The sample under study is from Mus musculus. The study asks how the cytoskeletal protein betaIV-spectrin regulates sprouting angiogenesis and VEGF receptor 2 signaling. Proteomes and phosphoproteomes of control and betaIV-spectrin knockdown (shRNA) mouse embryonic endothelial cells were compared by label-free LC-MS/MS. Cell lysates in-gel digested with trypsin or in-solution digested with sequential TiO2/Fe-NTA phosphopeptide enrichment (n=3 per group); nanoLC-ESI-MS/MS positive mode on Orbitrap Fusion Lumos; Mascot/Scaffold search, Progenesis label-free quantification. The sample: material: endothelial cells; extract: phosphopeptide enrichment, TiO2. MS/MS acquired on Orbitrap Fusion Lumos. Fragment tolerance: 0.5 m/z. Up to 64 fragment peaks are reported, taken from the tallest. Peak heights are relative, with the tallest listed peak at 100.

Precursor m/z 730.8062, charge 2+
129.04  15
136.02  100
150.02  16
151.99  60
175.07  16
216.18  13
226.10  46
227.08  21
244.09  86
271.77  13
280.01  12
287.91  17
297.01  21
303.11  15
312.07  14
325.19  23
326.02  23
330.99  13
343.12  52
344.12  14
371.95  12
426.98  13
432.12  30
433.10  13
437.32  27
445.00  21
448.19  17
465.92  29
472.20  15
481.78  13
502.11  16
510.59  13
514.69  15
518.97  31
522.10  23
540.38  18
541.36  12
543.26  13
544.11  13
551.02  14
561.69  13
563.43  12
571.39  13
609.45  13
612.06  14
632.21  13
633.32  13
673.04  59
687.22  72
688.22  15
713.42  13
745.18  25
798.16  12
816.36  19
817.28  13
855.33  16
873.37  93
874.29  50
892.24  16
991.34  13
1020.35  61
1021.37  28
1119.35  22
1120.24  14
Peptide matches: {"QDVFGEGS[+79.9663]EERK": "99%"}
Modifications: phosphorylation on S8 | Formula: C57H90N17O26P | Calculated mass: 1459.5981 Da | Error: -0.1 ppm | Bond coverage: 4 of 11 | From protein: Solute carrier family 38 member 10 (Slc38a10, Q5I012) | Residues: 880-891 | Neutral mass: 1459.598 Da
Labelled peaks: 129.04 (y1-H2O), 216.18 (a2), 226.10 (b2-H2O), 244.09 (b2), 303.11 (y2), 325.19 (b3-H2O), 326.02 (b3-NH3), 343.12 (b3), 432.12 (y3), 472.20 (b4-H2O), 543.26 (y4-H2O), 609.45 (y10(2+)), 687.22 (y6-H3PO4), 688.22 (y6-H3PO4 isotope), 816.36 (y7-H3PO4), 817.28 (y7-H3PO4 isotope), 873.37 (y8-H3PO4), 874.29 (y8-H3PO4 isotope), 1020.35 (y9-H3PO4), 1021.37 (y9-H3PO4 isotope)